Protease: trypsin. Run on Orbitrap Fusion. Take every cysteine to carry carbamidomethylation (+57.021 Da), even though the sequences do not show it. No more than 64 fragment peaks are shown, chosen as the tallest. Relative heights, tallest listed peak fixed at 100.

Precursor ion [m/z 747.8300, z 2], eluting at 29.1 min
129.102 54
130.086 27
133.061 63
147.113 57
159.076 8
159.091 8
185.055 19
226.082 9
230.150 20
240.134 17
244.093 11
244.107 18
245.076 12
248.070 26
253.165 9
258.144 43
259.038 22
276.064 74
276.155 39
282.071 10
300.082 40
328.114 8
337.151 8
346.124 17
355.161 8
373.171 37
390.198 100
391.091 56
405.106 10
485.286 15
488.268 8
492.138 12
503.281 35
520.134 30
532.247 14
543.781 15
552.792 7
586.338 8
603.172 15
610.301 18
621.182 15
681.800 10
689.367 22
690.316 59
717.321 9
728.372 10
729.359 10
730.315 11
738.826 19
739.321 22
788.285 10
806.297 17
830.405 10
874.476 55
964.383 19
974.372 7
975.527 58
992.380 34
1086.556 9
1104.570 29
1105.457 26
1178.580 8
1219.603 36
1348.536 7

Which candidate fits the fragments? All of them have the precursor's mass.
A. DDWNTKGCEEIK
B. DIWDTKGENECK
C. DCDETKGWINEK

DCDETKGWINEK (C). b and y ions that find a matching peak: 3 for A, 3 for B and 21 for C.

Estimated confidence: 99%
Peak labels:
y3	390.20
b2	276.06
y11++	690.32
y8	975.53
y1	147.11
b3	391.09
y7	874.48
y1-H2O	129.10
y2-H2O	258.14
y2	276.16
y3-NH3	373.17
y10	1219.60
y4	503.28
b8	992.38
b4	520.13
y9	1104.57
y1-NH3	130.09
b9	1105.46
a2	248.07
p-NH3++	739.32
y5	689.37
int. TK	230.15
p-H2O++	738.83
a8	964.38
y10++	610.30
int. GW	244.11
b7	806.30
int. DET	346.12
b5-H2O	603.17
y9-H2O++	543.78
b5	621.18
int. KGWI	485.29
int. DE	245.08
a4	492.14
int. NE	244.09
b7-H2O	788.29
y6-NH3	729.36
y6-H2O	728.37
int. CDE	405.11
y11-NH3++	681.80
y9-H2O	1086.56
int. NE-H2O	226.08
int. DET-H2O	328.11
y8++	488.27
imm W	159.09
b11	1348.54
y9++	552.79
b8-H2O	974.37